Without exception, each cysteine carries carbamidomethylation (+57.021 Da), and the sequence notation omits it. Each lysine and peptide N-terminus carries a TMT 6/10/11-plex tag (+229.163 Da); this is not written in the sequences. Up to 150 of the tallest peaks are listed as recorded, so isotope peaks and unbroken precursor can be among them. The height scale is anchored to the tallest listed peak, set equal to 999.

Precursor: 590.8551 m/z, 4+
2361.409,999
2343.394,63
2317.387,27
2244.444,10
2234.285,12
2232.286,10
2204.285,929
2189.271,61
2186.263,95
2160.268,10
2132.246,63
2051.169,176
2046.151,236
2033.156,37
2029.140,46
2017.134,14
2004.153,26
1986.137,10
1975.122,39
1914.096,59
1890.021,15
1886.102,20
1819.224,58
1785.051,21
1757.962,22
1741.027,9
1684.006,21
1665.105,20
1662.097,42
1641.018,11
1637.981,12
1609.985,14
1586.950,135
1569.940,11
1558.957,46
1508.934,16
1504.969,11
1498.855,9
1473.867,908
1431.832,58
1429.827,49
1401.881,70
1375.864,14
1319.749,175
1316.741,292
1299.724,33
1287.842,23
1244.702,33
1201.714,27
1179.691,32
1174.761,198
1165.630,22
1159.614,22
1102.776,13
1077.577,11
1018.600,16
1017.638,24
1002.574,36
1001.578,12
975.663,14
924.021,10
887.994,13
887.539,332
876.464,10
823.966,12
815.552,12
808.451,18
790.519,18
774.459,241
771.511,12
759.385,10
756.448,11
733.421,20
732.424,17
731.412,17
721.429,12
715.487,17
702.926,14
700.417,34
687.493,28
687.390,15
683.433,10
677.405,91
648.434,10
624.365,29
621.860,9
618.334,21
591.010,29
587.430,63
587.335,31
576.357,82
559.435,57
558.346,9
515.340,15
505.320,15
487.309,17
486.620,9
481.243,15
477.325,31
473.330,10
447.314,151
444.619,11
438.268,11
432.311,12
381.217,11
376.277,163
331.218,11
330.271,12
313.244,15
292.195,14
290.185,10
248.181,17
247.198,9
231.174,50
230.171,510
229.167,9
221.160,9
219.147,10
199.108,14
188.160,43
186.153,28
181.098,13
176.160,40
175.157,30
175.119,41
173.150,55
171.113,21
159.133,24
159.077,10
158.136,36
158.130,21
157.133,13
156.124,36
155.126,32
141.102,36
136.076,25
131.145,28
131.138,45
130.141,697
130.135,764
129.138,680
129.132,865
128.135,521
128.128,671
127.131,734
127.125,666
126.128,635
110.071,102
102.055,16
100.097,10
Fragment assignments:
376.277 → y1
447.314 → y2
576.357 → y3
677.405 → y4
774.459 → y5
1002.574 → y7
587.430 → b1
715.487 → b2
887.539 → b4
1001.578 → b6
1473.867 → b8
1586.950 → b9
1684.006 → b10
1785.051 → b11
1914.096 → b12
558.346 → y3-H2O
756.448 → y5-H2O
700.417 → y9-NH3 2+
559.435 → a1
687.493 → a2
1558.957 → a9
1886.102 → a12
587.335 → DGGK internal
683.433 → KDLP internal
102.055 → imm E
230.171 → tag ion
126.128 → tag reporter
127.125 → tag reporter
127.131 → tag reporter
128.128 → tag reporter
128.135 → tag reporter
129.132 → tag reporter
129.138 → tag reporter
130.135 → tag reporter
130.141 → tag reporter
131.138 → tag reporter
131.145 → tag reporter
231.174 → tag ion iso1
Leading candidate: KQGDGGKDLPTEAK - 99%
Mods: only the fixed ones
Monoisotopic mass: 2359.3882 Da
Precursor mass error: +1.3 ppm
Share of listed intensity explained: 63%
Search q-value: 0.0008
Source protein: Vacuolar protein sorting-associated protein 33A (VPS33A, Q96AX1)
Position in protein: 272-285
Measured neutral mass: 2359.391 Da

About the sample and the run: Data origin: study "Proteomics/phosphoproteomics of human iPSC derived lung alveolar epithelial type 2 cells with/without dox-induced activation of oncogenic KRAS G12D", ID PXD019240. The sample comes from Homo sapiens. The sample: strain: iPSC line with NKX2-1 GFP and SFTPC tdTomato reporters; material: iPSC-derived alveolar epithelial type 2 cells; genotype: doxycycline-inducible KRAS G12D in AAVS1; extract: whole proteome; tmt mix: doxycycline vs vehicle. Cleaved with trypsin. Tandem mass spectra were obtained on Q Exactive HF-X. The software merged each recognised isotope cluster into one peak at charge 1.